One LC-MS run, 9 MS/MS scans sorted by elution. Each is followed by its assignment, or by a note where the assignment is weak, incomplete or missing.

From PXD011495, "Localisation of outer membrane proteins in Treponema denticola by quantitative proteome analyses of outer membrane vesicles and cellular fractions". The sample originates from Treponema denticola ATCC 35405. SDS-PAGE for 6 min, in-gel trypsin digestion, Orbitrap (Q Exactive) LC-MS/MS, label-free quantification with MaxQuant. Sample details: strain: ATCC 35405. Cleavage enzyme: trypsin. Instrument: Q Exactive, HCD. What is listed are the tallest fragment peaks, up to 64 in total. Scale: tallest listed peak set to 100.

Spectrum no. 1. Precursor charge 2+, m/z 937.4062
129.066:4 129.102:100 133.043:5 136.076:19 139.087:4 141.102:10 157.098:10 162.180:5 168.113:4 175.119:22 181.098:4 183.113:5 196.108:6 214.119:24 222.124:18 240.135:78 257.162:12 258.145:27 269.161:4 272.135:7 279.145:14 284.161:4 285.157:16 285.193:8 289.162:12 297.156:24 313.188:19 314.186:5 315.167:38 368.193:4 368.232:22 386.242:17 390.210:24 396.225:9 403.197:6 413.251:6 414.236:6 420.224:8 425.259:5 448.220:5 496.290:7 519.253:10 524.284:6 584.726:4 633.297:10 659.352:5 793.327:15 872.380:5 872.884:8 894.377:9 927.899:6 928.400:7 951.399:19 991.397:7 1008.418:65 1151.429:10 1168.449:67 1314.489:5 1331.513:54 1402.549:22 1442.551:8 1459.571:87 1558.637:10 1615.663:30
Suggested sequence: EKGVGAYC(+57.02)GGTC(+57.02)NETNR with an M+1 precursor
Match probability: 99%
Modified residues: carbamidomethylation on C8 and carbamidomethylation on C12
Share of listed intensity explained: 83%
Bond coverage: 16 of 16
From protein: methylaspartate ammonia-lyase (TDE_2235, Q73KI3)
Taxon: Treponema denticola
Fragment matches: 129.102 internal GV-CO, 1459.571 y13, 240.135 b2-H2O, 1168.449 y10, 1008.418 y9, 1331.513 y11, 315.167 b3, 1615.663 y15, 258.145 b2, 297.156 b3-H2O, 390.210 y3, 214.119 internal GVG, 1402.549 y12, 175.119 y1, 136.076 imm Y, 951.399 y8, 386.242 a4, 285.157 internal GVGA, 793.327 y6, 289.162 y2, 633.297 y5, 1558.637 y14, 519.253 y4, 157.098 internal GV, 1151.429 y10-NH3, 894.377 y7, 396.225 b4-H2O, 1442.551 y13-NH3, 872.884 y16++ iso1, 285.193 internal KGV, 928.400 prec-H2O++ iso1, 272.135 y2-NH3, 991.397 y9-NH3, 414.236 b4, 524.284 b6-H2O, 927.899 prec-H2O++, 872.380 y16++, 1314.489 y11-NH3, 133.043 imm C(cam), 129.066 internal GA, 584.726 y10++

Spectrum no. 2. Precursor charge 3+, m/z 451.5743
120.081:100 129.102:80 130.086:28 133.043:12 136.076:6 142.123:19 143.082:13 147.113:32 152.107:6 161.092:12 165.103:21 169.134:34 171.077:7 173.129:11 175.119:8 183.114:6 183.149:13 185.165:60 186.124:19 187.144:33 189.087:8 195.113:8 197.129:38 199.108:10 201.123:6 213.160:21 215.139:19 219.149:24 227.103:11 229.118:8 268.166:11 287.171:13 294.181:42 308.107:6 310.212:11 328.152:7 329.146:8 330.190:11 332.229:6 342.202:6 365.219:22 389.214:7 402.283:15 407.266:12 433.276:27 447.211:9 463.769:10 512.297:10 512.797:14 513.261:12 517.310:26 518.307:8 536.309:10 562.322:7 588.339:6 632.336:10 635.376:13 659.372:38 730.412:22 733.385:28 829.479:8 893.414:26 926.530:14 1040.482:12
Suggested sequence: VLVFC(+57.02)TDDRVK with an M+1 precursor
Match probability: 99%
Modified residues: carbamidomethylation on C5
Share of listed intensity explained: 40%
Bond coverage: 8 of 10
From protein: Large ribosomal subunit protein uL1 (rplA, Q73JJ4)
Taxon: Treponema denticola
Fragment matches: 120.081 imm F, 129.102 y1-H2O, 185.165 a2, 147.113 y1, 733.385 y6, 130.086 y1-NH3, 517.310 y4, 893.414 y7, 213.160 b2, 402.283 y3, 133.043 imm C(cam), 1040.482 y8, 632.336 y5, 447.211 y7++

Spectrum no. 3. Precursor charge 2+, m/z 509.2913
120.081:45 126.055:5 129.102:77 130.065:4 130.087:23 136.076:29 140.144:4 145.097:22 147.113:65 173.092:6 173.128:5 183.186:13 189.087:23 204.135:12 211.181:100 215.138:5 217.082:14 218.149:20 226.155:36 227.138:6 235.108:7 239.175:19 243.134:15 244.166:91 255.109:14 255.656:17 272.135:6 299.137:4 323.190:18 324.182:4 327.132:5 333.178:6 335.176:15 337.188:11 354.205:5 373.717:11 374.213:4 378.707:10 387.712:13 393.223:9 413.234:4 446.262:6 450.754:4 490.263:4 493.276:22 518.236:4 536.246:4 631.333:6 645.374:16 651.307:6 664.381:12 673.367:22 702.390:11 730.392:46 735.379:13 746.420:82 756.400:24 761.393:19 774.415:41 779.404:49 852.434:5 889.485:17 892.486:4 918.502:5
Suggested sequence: (+26.02)-VLDRYTPK
Match probability: 85%
Modified residues: an acetaldehyde adduct on the N-terminus
Share of listed intensity explained: 66%
Bond coverage: 7 of 7
From protein: Cytoplasmic filament protein A (cfpA, Q73PF7)
Taxon: Treponema denticola
Fragment matches: 211.181 a2, 244.166 y2, 746.420 a6, 129.102 y1-H2O, 147.113 y1, 779.404 y6, 774.415 b6, 226.155 y2-H2O, 136.076 imm Y, 756.400 b6-H2O, 130.087 y1-NH3, 673.367 b5, 493.276 b4-NH3, 239.175 b2, 761.393 y6-H2O, 255.656 b4++, 645.374 a5, 387.712 b6++, 664.381 y5, 337.188 b5++, 378.707 b6-H2O++, 272.135 internal DR, 227.138 y2-NH3, 354.205 b3, 536.246 internal DRYT, 892.486 y7, 324.182 y5-NH3++, 490.263 y4-H2O

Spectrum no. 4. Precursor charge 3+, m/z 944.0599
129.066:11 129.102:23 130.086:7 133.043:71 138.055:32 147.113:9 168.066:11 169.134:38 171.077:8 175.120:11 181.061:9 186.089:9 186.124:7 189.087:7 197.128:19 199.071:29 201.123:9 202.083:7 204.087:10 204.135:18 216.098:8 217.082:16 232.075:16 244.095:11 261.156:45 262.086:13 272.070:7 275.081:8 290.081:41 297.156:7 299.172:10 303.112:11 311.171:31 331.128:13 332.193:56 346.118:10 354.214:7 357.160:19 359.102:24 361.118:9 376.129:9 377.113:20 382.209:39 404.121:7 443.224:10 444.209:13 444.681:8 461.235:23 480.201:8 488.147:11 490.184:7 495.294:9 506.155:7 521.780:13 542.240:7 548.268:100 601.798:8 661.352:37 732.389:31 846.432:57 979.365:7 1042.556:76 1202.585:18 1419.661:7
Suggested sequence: ISNEC(+57.02)TNC(+57.02)AAC(+57.02)ESEC(+57.02)PVNAISEAGGK with an M+2 precursor
Match probability: 99%
Modified residues: carbamidomethylation on C5, carbamidomethylation on C8, carbamidomethylation on C11 and carbamidomethylation on C15
Share of listed intensity explained: 89%
Bond coverage: 14 of 25
From protein: Ferredoxin, 2(4Fe-4S) (TDE_1736, Q73LX6)
Taxon: Treponema denticola
Fragment matches: 548.268 y6, 1042.556 y11, 133.043 imm C(cam), 846.432 y9, 332.193 y4, 261.156 y3, 290.081 internal EC(+57.02), 382.209 internal PVNA, 169.134 internal PV-CO, 661.352 y7, 732.389 y8, 311.171 internal PVN, 199.071 internal ES-H2O, 359.102 internal C(+57.02)ES-H2O, 461.235 y5, 129.102 y1-H2O, 377.113 internal C(+57.02)ES, 197.128 internal PV, 357.160 internal C(+57.02)PV, 204.135 y2, 1202.585 y12, 232.075 internal C(+57.02)A, 217.082 internal ES, 331.128 internal SNE, 521.780 y11++, 262.086 internal C(+57.02)T, 444.209 b4, 244.095 internal NE, 129.066 internal AG, 303.112 internal C(+57.02)AA, 443.224 y5-H2O, 299.172 internal NAI, 346.118 internal NC(+57.02)A, 495.294 internal PVNAI, 147.113 y1, 201.123 b2, 186.089 internal NA, 376.129 internal C(+57.02)TN, 361.118 internal AC(+57.02)E, 601.798 y12++, 275.081 internal NC(+57.02), 216.098 internal TN, 189.087 internal ES-CO, 186.124 y2-H2O, 272.070 internal EC(+57.02)-H2O, 202.083 internal SN, 404.121 internal NEC(+57.02), 506.155 internal C(+57.02)ESE, 130.086 y1-NH3, 297.156 b3-H2O, 979.365 b8

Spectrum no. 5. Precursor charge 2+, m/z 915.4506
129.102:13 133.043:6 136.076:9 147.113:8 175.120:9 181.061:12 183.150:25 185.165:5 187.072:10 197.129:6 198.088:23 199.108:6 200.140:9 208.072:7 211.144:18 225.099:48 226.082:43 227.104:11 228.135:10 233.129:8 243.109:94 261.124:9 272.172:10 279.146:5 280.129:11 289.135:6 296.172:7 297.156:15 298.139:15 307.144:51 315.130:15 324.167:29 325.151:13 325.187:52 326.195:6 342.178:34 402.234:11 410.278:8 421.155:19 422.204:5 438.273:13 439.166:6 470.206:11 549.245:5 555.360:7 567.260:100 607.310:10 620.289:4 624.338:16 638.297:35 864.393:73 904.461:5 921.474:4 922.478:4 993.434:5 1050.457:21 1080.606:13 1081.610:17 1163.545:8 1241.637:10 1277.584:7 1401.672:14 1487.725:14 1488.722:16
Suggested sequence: QNVPLNLGEPEAPYC(+57.02)K with an M+1 precursor
Match probability: 99%
Modified residues: carbamidomethylation on C15
Share of listed intensity explained: 79%
Bond coverage: 12 of 15
From protein: Zinc carboxypeptidase family protein (TDE_0399, Q73QP4)
Taxon: Treponema denticola
Fragment matches: 567.260 y4, 243.109 b2, 864.393 y7, 325.187 internal PLN, 307.144 y2, 225.099 b2-H2O, 226.082 b2-NH3, 638.297 y5, 342.178 b3, 324.167 b3-H2O, 183.150 internal PL-CO, 1050.457 y9, 421.155 internal PYC(+57.02), 211.144 internal PL, 624.338 internal PLNLGE, 1488.722 y13 iso1, 298.139 internal PEA, 1487.725 y13, 438.273 internal PLNL, 325.151 b3-NH3, 129.102 y1-H2O, 280.129 internal PEA-H2O, 227.104 internal EP, 470.206 y3, 228.135 internal LN, 187.072 internal GE, 261.124 internal PY, 136.076 imm Y, 200.140 internal LN-CO, 1163.545 y10, 147.113 y1, 233.129 internal PY-CO, 1277.584 y11, 133.043 imm C(cam), 197.129 internal VP, 289.135 y2-H2O, 199.108 internal EP-CO, 993.434 y8, 422.204 b4-NH3

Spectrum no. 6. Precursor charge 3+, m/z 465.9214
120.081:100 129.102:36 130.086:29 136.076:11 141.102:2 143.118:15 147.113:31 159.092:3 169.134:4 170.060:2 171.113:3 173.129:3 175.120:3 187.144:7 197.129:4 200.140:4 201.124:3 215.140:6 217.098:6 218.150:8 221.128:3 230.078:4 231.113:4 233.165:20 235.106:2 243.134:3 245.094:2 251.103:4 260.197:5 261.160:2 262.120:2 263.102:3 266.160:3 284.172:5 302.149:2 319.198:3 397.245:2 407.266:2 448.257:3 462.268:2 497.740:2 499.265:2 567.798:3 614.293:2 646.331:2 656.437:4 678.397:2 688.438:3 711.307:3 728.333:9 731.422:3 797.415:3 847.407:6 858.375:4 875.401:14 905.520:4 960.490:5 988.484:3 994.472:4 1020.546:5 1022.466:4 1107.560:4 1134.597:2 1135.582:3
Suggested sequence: LFNDNIRDFIK with an M+1 precursor
Match probability: 99%
Modified residues: none
Share of listed intensity explained: 58%
Bond coverage: 7 of 10
From protein: Galactoside ABC transporter, permease protein, putative (TDE_2215, Q73KK3)
Taxon: Treponema denticola
Fragment matches: 120.081 imm F, 129.102 y1-H2O, 147.113 y1, 130.086 y1-NH3, 233.165 a2, 260.197 y2, 1020.546 y8, 960.490 a8, 230.078 internal ND, 905.520 y7, 567.798 y9++, 988.484 b8, 263.102 internal DF, 407.266 y3, 499.265 internal DNIR, 235.106 internal DF-CO, 1134.597 y9, 261.160 b2, 262.120 internal FN, 678.397 y5

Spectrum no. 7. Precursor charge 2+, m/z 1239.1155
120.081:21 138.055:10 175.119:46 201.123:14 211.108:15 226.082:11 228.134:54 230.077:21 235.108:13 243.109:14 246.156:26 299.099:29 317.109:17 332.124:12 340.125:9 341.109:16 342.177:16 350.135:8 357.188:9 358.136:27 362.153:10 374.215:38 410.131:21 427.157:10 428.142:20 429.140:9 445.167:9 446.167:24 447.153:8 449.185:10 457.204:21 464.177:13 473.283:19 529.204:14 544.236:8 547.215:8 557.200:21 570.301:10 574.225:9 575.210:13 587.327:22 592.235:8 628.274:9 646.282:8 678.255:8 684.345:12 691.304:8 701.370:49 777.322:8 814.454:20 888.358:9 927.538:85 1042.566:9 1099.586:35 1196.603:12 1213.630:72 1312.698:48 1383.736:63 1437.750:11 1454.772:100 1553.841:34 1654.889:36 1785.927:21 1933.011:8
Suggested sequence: VQNDSFMTVAAVNGDLINNVQAR with an M+1 precursor
Match probability: 99%
Modified residues: none
Share of listed intensity explained: 80%
Bond coverage: 21 of 22
From protein: TldD/PmbA family protein (TDE_1293, Q73N62)
Taxon: Treponema denticola
Fragment matches: 1454.772 y14, 927.538 y8, 1213.630 y11, 1383.736 y13, 228.134 b2, 701.370 y6, 1312.698 y12, 175.119 y1, 374.215 y3, 1654.889 y16, 1099.586 y10, 1553.841 y15, 299.099 internal NDS-H2O, 358.136 internal QND, 246.156 y2, 587.327 y5, 230.077 internal ND, 1785.927 y17, 457.204 b4, 120.081 imm F, 814.454 y7, 473.283 y4, 317.109 internal NDS, 342.177 b3, 211.108 b2-NH3, 201.123 internal TV, 243.109 internal QN, 235.108 internal SF, 464.177 internal NDSF, 1196.603 y11-NH3, 684.345 y6-NH3, 332.124 internal DSF-H2O, 1437.750 y14-NH3, 570.301 y5-NH3, 1042.566 y9, 357.188 y3-NH3, 445.167 internal QNDS, 691.304 b6, 350.135 internal DSF, 544.236 b5, 1933.011 y18

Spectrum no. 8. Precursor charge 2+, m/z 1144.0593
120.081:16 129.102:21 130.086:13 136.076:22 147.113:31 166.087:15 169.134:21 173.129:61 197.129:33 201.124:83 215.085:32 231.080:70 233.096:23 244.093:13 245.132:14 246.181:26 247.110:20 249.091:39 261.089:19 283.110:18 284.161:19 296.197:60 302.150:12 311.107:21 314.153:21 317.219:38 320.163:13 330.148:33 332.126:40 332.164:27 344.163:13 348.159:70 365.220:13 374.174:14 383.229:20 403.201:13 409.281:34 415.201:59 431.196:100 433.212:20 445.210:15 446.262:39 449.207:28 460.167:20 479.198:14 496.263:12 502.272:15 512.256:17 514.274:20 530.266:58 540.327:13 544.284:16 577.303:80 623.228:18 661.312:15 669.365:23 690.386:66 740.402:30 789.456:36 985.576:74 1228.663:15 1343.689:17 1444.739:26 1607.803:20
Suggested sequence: SLM(+15.99)TVMYTDNEPVVIMEAVK with an M+1 precursor
Match probability: 65%
Other possibilities: SLMTVM(+15.99)YTDNEPVVIMEAVK with an M+1 precursor [30%]
The doubt is over which residue is modified.
From protein: HEAT repeat domain-containing protein (TDE_2349, Q73K73)
Taxon: Treponema denticola
Fragment matches for the first candidate: 431.196 b4-H2O, 201.124 b2, 577.303 y5, 985.576 y9, 231.080 internal M(+15.99)T-H2O, 348.159 b3, 690.386 y6, 173.129 a2, 296.197 internal PVV, 530.266 b5-H2O, 332.126 internal MEA, 446.262 y4, 249.091 internal M(+15.99)T, 317.219 y3, 789.456 y7, 409.281 internal PVVI, 197.129 internal PV, 330.148 b3-H2O, 147.113 y1, 449.207 b4, 332.164 internal TVM, 246.181 y2, 1444.739 y13, 233.096 internal ME-CO, 669.365 internal PVVIME, 136.076 imm Y, 129.102 y1-H2O, 314.153 internal TVM-H2O, 169.134 internal PV-CO, 460.167 internal TDNE, 1607.803 y14, 261.089 internal ME, 284.161 b3-CH4SO, 1343.689 y12, 1228.663 y11, 661.312 b6-H2O, 445.210 internal IMEA, 374.174 internal IME, 245.132 internal IM, 479.198 internal M(+15.99)TVM, 130.086 y1-NH3, 320.163 a3, 244.093 internal NE

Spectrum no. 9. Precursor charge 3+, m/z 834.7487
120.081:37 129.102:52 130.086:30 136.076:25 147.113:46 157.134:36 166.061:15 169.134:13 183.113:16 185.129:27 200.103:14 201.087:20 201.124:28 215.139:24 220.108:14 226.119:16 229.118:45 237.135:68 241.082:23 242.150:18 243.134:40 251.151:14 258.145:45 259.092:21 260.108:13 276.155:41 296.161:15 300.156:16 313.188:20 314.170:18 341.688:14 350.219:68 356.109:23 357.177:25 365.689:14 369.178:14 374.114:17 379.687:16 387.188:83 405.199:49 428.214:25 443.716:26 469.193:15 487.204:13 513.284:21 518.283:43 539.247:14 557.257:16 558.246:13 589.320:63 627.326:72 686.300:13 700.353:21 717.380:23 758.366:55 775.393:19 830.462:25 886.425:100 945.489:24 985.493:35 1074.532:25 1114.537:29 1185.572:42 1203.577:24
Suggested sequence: VHLYNMQVEALEEDLQAIEEK with an M+1 precursor
Match probability: 99%
Modified residues: none
Share of listed intensity explained: 84%
Bond coverage: 19 of 20
From protein: Uncharacterized protein (TDE_0605, Q73Q39)
Taxon: Treponema denticola
Fragment matches: 886.425 b7, 387.188 y3-H2O, 627.326 b5, 350.219 b3, 237.135 b2, 589.320 y5, 758.366 b6, 129.102 y1-H2O, 405.199 y3, 147.113 y1, 229.118 internal VE, 258.145 y2-H2O, 518.283 y4, 1185.572 b10, 276.155 y2, 243.134 internal LE, 157.134 internal AL-CO, 985.493 b8, 130.086 y1-NH3, 1114.537 b9, 201.124 internal VE-CO, 185.129 internal AL, 443.716 b7++, 136.076 imm Y, 428.214 internal QVEA, 1074.532 y9, 357.177 internal QVE, 830.462 y7, 945.489 y8, 215.139 internal LE-CO, 1203.577 y10, 717.380 y6, 241.082 internal EE-H2O, 513.284 b4, 259.092 internal EE, 700.353 y6-NH3, 201.087 internal EA, 313.188 internal LQA, 314.170 b5++, 242.150 internal LQ, 300.156 internal VEA, 379.687 b6++, 200.103 internal QA, 251.151 internal HL, 487.204 internal LEED, 260.108 internal MQ